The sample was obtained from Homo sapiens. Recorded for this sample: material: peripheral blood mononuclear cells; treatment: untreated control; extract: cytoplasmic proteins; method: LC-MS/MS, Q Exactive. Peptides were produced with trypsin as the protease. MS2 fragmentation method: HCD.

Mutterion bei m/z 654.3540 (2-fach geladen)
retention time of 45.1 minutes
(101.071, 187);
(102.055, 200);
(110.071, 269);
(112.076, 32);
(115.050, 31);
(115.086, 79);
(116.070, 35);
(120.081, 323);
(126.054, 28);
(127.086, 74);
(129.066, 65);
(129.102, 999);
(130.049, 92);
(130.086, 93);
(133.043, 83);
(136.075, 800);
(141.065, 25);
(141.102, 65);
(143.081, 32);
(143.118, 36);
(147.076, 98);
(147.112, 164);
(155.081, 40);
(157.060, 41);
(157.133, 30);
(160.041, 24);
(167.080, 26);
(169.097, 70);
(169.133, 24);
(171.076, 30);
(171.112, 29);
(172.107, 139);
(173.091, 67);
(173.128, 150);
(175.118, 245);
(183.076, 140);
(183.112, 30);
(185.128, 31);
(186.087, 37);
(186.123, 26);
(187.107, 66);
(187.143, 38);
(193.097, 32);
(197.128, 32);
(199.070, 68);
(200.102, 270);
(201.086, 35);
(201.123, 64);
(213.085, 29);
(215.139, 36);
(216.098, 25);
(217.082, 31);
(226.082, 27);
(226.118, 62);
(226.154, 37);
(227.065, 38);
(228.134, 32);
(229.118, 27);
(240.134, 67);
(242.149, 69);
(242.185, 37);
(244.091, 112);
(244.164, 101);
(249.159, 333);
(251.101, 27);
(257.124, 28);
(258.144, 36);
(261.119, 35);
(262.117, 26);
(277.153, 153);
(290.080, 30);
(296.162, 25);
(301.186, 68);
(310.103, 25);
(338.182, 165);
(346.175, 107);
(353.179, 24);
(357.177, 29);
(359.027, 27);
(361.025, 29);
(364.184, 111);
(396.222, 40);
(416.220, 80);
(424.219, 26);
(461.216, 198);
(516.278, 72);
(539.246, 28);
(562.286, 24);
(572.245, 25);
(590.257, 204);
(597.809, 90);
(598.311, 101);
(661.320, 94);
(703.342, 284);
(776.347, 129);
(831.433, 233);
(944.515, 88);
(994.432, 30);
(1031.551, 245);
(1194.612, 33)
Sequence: IYSLKIEC(cam)GPK
Confidence: 99%
Modifications: carbamidomethylation on C8; Molecular formula: C59H98N14O17S; Monoisotopic mass: 1306.6955 Da; Precursor mass error: -1.6 ppm; Cleavages seen: 10 of 10; Protein: Ubiquitin-conjugating enzyme E2 variant 1 (UBE2V1, Q13404); Position in protein: 64-74; Taxon: Homo sapiens; Order not fixed by the main ion series: none
Fragment assignments: 129.10 = y1-H2O, 136.08 = immonium Y, 249.16 = a2, 703.34 = y6, 1031.55 = y9, 831.43 = y7, 590.26 = y5, 102.06 = immonium E, 461.22 = y4, 147.11 = y1, 277.15 = b2, 364.18 = b3, 346.18 = b3-H2O, 244.16 = y2, 598.31 = y10++ isotope, 130.09 = y1-NH3, 597.81 = y10++, 944.52 = y8, 133.04 = immonium C(cam), 416.22 = y7++, 516.28 = y9++, 301.19 = y3, 226.15 = y2-H2O, 1194.61 = y10, 572.25 = y5-H2O